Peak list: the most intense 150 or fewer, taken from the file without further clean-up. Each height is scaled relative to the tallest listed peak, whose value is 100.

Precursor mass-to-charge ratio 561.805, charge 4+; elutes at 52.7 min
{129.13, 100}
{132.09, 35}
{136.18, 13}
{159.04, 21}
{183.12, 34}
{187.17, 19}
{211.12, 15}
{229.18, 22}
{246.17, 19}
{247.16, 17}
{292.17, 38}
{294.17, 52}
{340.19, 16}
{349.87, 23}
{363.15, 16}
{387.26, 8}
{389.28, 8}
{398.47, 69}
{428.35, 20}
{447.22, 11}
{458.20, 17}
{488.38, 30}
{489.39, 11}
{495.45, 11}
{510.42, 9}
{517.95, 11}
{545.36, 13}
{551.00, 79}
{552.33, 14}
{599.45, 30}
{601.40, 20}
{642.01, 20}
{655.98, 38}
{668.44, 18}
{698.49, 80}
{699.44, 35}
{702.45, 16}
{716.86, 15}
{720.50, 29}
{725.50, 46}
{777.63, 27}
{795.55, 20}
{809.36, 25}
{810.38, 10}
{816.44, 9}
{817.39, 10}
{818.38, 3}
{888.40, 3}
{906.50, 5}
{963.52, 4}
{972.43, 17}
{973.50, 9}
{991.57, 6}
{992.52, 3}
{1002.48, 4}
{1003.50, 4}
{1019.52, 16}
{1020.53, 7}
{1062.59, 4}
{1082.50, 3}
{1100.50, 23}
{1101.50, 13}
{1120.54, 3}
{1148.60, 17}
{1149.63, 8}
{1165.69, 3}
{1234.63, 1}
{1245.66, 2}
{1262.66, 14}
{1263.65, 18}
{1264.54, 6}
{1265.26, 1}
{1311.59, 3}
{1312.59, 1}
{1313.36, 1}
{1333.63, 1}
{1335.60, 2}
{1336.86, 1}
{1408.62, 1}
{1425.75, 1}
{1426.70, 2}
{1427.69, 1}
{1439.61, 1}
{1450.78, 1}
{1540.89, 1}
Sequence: ARDDYKTLVGSENPPLTVIR
Assignment confidence: 90%
Next best: none in contention
Matched intensity: 32%
From protein: Ras GTPase-activating-like protein IQGAP2 (IQGAP2, Q13576)
Residues: 766-785
Taxon: Homo sapiens
Order taken from the database: A1-D4, Y5-L8, G10-E12, V18-R20
Matched peaks: Y immonium (136.18) | b2-NH3 (211.12) | y6++ (349.87) | y3 (387.26) | y7++ (398.47) | b4 (458.20) | y4 (488.38) | y4 isotope (489.39) | y5 (601.40) | b12++ (668.44) | y6 (698.49) | y6 isotope (699.44) | b13++ (725.50) | y7-H2O (777.63) | y7 (795.55) | b8 (963.52) | b9 (1062.59) | y11-NH3 (1165.69) | b12 (1335.60)

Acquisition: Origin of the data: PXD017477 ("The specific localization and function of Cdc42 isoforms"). Sample from Homo sapiens. Enzyme used for proteolysis: trypsin. Fragment spectra were generated by HCD and measured on Orbitrap Fusion. Fragments were measured at unit resolution, so match them within 0.5 m/z.